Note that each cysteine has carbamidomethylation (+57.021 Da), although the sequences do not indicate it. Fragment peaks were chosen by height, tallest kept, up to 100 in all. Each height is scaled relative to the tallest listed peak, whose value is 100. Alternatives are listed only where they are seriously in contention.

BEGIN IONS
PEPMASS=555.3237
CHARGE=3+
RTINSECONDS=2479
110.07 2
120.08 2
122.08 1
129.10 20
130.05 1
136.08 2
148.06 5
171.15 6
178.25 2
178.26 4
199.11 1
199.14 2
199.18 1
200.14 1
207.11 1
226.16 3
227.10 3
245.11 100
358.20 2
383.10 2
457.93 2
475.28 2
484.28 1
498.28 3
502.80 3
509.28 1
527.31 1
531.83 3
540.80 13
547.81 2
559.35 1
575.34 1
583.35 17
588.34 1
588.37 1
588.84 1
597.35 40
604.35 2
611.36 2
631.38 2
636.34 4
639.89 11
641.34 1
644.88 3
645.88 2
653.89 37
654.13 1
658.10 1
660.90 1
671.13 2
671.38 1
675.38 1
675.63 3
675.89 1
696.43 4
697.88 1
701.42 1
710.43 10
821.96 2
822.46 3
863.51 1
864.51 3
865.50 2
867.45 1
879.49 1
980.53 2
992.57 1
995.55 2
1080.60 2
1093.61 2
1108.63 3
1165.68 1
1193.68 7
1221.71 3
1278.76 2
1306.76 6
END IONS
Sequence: VVKTHLRDMIILPE
P(correct): 99%
Monoisotopic mass: 1662.9491 Da | Matched intensity: 63% | Bonds covered: 7 of 13 | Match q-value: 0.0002 | Protein match: Small ribosomal subunit protein uS19 (RPS15, P62841) | Species: Homo sapiens | Residues whose order the peaks leave open: K3-D8
Peak identities: 245.11 y2 | 597.35 b10++ | 653.89 b11++ | 540.80 b9++ | 710.43 b12++ | 1193.68 b10 | 1306.76 b11 | 171.15 a2 | 148.06 y1 | 227.10 y2-H2O | 644.88 b11-H2O++ | 1080.60 b9 | 199.14 b2 | 475.28 b8++ | 358.20 y3 | 1278.76 a11 | 110.07 imm. H | 701.42 b12-H2O++ | 588.84 b10-H2O++ M+1 | 130.05 y1-H2O | 1165.68 a10 | 588.34 b10-H2O++

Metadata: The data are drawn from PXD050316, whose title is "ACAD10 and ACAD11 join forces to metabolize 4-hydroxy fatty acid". Organism: Homo sapiens. Recorded for this sample: material: cell lysate affinity pull-down; extract: anti-HA pull-down. Digestion protease: Glu-C. Instrument: Orbitrap Fusion Lumos, HCD.